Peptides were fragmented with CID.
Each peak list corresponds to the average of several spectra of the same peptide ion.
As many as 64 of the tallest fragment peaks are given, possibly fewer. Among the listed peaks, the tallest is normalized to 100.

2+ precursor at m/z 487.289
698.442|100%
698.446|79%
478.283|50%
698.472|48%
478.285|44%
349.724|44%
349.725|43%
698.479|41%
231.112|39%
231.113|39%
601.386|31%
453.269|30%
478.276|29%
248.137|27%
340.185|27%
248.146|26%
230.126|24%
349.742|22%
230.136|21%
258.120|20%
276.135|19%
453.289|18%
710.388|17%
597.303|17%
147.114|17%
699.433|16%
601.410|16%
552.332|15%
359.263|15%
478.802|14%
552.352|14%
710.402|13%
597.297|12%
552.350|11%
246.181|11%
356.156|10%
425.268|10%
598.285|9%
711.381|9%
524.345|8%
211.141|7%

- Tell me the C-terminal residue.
  K = lysine.

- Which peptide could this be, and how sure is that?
  1) QFPLELVK, high

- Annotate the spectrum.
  {"y1": 147.114, "y2": 246.181, "a2": 248.137, "b2-H2O": 258.120, "b2": 276.135, "internal PLE": 340.185, "y6++": 349.725, "b3-NH3": 356.156, "y3": 359.263, "internal PLEL": 453.269, "precursor-H2O++": 478.285, "internal PLELV": 552.332, "b5-H2O": 597.303, "b5-NH3": 598.285, "y5": 601.386, "y6": 698.446, "b6-H2O": 710.388, "b6-NH3": 711.381}

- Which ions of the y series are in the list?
  y1, y2, y3, y5 and y6.